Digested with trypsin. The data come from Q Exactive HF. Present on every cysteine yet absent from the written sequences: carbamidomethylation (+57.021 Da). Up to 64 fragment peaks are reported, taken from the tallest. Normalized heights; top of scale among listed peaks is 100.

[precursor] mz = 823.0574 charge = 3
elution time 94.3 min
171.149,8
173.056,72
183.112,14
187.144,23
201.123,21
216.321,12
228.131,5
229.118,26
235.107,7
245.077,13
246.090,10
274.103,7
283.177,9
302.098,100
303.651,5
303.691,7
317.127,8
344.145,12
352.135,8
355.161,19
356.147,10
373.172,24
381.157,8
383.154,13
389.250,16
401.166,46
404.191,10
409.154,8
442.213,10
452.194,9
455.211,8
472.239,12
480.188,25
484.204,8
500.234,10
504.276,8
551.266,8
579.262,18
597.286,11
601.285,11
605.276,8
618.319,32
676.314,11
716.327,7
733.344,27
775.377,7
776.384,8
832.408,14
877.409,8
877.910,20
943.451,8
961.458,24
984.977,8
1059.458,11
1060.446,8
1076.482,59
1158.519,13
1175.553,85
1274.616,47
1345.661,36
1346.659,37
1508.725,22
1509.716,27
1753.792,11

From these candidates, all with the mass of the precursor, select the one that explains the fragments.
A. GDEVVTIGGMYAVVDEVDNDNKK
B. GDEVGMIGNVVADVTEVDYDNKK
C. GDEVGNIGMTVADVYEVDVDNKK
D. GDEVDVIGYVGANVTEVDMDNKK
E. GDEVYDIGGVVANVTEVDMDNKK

GDEVVTIGGMYAVVDEVDNDNKK (A). The b and y ions that match come to 18 for A, 5 for B, 5 for C, 6 for D and 6 for E.

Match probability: 0.99
Assignments: b3 at 302.098 | y10 at 1175.553 | b2 at 173.056 | y9 at 1076.482 | y11 at 1274.616 | b4 at 401.166 | y12 isotope at 1346.659 | y12 at 1345.661 | y5 at 618.319 | y6 at 733.344 | y13 isotope at 1509.716 | int EV at 229.118 | a4 at 373.172 | y8 at 961.458 | y13 at 1508.725 | int VT at 201.123 | y3 at 389.250 | y7 at 832.408 | int VT-H2O at 183.112 | b4-H2O at 383.154 | int DE at 245.077 | y10-NH3 at 1158.519 | a5 at 472.239 | int DEV at 344.145 | b6 at 601.285 | y9-NH3 at 1059.458 | y16 at 1753.792 | b5 at 500.234 | int GGM at 246.090 | y8-H2O at 943.451 | int GMY at 352.135 | y4 at 504.276 | int GGMY at 409.154 | y16²⁺ at 877.409 | a3 at 274.103 | y6-NH3 at 716.327 | int YA at 235.107